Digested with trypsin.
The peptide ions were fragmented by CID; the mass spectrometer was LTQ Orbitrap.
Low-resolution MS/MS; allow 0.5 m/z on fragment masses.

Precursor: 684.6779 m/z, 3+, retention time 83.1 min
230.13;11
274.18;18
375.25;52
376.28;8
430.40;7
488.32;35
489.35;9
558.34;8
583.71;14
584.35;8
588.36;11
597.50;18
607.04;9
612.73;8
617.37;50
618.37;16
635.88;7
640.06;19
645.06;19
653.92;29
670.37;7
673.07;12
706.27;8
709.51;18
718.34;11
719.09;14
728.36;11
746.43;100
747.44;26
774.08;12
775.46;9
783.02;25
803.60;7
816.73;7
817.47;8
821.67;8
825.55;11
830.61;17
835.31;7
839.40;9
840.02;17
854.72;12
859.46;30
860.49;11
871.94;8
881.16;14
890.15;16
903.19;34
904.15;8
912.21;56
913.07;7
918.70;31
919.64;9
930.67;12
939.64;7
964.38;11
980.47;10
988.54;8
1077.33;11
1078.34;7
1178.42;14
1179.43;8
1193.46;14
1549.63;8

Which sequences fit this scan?
TKPSASFTDEEIEELTVR
Estimated confidence: 0.99
Other contenders: nothing close

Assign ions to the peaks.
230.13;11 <b2>
274.18;18 <y2>
375.25;52 <y3>
376.28;8 <y3 isotope>
430.40;7 <y7++>
488.32;35 <y4>
489.35;9 <y4 isotope>
558.34;8 <none>
583.71;14 <none>
584.35;8 <none>
588.36;11 <b11-H2O++>
597.50;18 <b11++>
607.04;9 <none>
612.73;8 <none>
617.37;50 <y5>
618.37;16 <y5 isotope>
635.88;7 <none>
640.06;19 <none>
645.06;19 <none>
653.92;29 <b12++>
670.37;7 <none>
673.07;12 <none>
706.27;8 <none>
709.51;18 <b13-H2O++>
718.34;11 <b13++>
719.09;14 <none>
728.36;11 <y6-H2O>
746.43;100 <y6>
747.44;26 <y6 isotope>
774.08;12 <b14-H2O++>
775.46;9 <y13-H2O++>
783.02;25 <b14++>
803.60;7 <none>
816.73;7 <none>
817.47;8 <none>
821.67;8 <none>
825.55;11 <none>
830.61;17 <b15-H2O++>
835.31;7 <none>
839.40;9 <b15++>
840.02;17 <none>
854.72;12 <none>
859.46;30 <y7>
860.49;11 <y7 isotope>
871.94;8 <none>
881.16;14 <none>
890.15;16 <b16++>
903.19;34 <none>
904.15;8 <none>
912.21;56 <y16++>
913.07;7 <none>
918.70;31 <none>
919.64;9 <none>
930.67;12 <b17-H2O++>
939.64;7 <b17++>
964.38;11 <none>
980.47;10 <none>
988.54;8 <y8>
1077.33;11 <none>
1078.34;7 <none>
1178.42;14 <none>
1179.43;8 <none>
1193.46;14 <b11>
1549.63;8 <none>

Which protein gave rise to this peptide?
malate dehydrogenase (nemdh, O81609, Pisum sativum), residues 267 to 284; number of other genes with the same peptide: 1.

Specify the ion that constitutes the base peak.
m/z: 746.43 | Ion: y6 | Description: the last 6 residues (EELTVR), charge 1+

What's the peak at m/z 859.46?
The signal at m/z 859.46 corresponds to y7, namely the last 7 residues (IEELTVR), charge 1+.

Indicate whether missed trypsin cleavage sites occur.
It has none.